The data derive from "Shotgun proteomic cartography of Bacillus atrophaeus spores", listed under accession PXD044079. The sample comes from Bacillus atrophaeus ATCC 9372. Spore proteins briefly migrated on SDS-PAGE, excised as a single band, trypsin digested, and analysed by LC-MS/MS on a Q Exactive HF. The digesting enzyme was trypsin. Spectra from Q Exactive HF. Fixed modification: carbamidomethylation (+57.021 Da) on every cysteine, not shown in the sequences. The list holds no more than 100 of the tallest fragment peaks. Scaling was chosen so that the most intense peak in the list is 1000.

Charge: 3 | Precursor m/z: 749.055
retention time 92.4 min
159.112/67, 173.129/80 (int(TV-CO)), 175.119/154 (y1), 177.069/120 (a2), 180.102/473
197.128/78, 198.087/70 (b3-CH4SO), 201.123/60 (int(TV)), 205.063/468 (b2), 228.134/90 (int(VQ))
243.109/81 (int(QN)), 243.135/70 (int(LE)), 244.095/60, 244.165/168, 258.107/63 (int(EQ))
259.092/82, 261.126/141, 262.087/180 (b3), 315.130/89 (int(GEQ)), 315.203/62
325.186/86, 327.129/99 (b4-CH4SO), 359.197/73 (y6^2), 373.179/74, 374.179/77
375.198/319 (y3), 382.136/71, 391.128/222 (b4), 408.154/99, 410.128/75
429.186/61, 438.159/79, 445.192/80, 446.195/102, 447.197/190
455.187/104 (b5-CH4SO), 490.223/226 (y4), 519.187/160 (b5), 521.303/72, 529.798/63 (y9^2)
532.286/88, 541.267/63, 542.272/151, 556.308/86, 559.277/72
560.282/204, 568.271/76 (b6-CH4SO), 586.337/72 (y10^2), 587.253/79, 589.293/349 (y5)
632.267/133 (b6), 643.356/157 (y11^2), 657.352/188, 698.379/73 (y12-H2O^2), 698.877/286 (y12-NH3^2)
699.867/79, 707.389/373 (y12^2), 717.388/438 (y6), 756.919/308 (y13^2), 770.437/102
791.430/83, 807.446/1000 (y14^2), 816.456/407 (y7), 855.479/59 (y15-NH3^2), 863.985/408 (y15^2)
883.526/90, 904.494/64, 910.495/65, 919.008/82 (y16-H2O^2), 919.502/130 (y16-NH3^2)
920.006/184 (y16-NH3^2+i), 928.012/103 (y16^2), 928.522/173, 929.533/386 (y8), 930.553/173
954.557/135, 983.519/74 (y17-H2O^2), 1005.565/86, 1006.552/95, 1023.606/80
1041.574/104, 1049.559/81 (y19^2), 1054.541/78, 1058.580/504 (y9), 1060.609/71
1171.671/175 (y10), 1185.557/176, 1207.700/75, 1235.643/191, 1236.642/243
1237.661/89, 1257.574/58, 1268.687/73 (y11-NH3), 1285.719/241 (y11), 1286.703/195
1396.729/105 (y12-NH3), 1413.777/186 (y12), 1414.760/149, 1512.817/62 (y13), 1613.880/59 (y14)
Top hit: M(+15.99)GGEQITVQNLEIVKVDAER 99%
PTMs: oxidation on M1; Matched intensity: 62%; Bond coverage: 18 of 19; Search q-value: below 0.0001; Protein match: Large ribosomal subunit protein uL3 (rplC, A0ABN3ZFE3); Protein positions: 164-183; Species: Bacillus atrophaeus; Order taken from the database: A18-E19
Probably mixed in: LM(+15.99)TETLALEYAPK [z=2] - y2 244.165, b2 261.126, y3 315.203, y7 791.430, y9 1005.565, y11 1235.643